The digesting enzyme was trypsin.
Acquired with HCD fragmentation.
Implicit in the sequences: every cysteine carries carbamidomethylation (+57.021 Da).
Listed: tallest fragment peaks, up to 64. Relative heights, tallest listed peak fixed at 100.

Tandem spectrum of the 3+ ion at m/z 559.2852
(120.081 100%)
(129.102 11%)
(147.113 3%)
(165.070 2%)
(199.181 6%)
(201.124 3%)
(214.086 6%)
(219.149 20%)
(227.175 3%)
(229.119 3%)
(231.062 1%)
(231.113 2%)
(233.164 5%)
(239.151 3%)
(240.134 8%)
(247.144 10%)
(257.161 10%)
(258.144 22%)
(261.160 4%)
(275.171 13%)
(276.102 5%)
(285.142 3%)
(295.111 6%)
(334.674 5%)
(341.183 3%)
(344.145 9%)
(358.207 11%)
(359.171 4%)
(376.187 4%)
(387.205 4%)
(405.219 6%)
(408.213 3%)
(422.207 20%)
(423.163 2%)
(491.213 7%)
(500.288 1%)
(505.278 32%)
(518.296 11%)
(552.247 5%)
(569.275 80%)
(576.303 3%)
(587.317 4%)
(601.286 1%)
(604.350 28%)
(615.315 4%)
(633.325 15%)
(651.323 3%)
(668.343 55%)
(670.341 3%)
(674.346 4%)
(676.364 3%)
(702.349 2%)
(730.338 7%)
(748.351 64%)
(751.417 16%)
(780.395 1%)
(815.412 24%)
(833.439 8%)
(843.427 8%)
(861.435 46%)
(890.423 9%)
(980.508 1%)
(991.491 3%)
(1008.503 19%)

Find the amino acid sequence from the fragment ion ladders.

For the precursor at m/z 559.2852 in charge state 3+, the neutral mass is 1674.834 Da.

y ions, from the C-terminus, starting at water plus a proton (19.018):
y1 147.113: +128.095 = K
y2 275.171: +128.058 = Q
y3 422.207: +147.036 = M(+15.99)
y4 569.275: +147.068 = F
y5 668.343: +99.068 = V
y6 815.412: +147.069 = F
Difference between MH+ and the last y ion: 860.43 = a stretch that the mass alone does not identify

b series, read from the N-terminus, starting from a proton (1.007):
b2 258.144: +257.137 = a gap, perhaps E + K, or R + T
b4 518.296: +260.152 = a gap, perhaps F + L/I
b5 633.325: +115.029 = D
b6 748.351: +115.026 = D
b7 861.435: +113.084 = L/I
b8 1008.503: +147.068 = F

Putting the steps together: <257.137><260.152>DDLFVFM(ox)QK. This is not a full sequence. Each L may be isoleucine.

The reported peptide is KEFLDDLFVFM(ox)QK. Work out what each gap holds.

KE weighs 257.138, for the gap of 257.137.
FL weighs 260.152, for the gap of 260.152.
The whole peptide comes to 1674.833 Da, against 1674.834 measured.

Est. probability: 99%
Peak identities: y1 at 147.113; y2 at 275.171; y3 at 422.207; y4 at 569.275; y4 2+ at 285.142; y5 at 668.343; y5 2+ at 334.674; y6 at 815.412; y6 2+ at 408.213; b2 at 258.144; b4 at 518.296; b5 at 633.325; b6 at 748.351; b7 at 861.435; b8 at 1008.503; y1-H2O at 129.102; y2-H2O at 257.161; y3-CH4SO at 358.207; y4-CH4SO at 505.278; y4-NH3 at 552.247; y5-NH3 at 651.323; y6-CH4SO at 751.417; b2-H2O at 240.134; b3-H2O at 387.205; b4-H2O at 500.288; b5-H2O at 615.315; b6-H2O at 730.338; b7-H2O at 843.427; a7 at 833.439; a8 at 980.508; int(LD-CO) at 201.124; int(FV-CO) at 219.149; int(LD) at 229.119; int(DD) at 231.062; int(FL-CO) at 233.164; int(FV) at 247.144; int(FL) at 261.160; int(M(ox)Q) at 276.102; int(FM(ox)) at 295.111; int(LDD) at 344.145; int(FLD) at 376.187; int(FLDD) at 491.213; immonium F at 120.081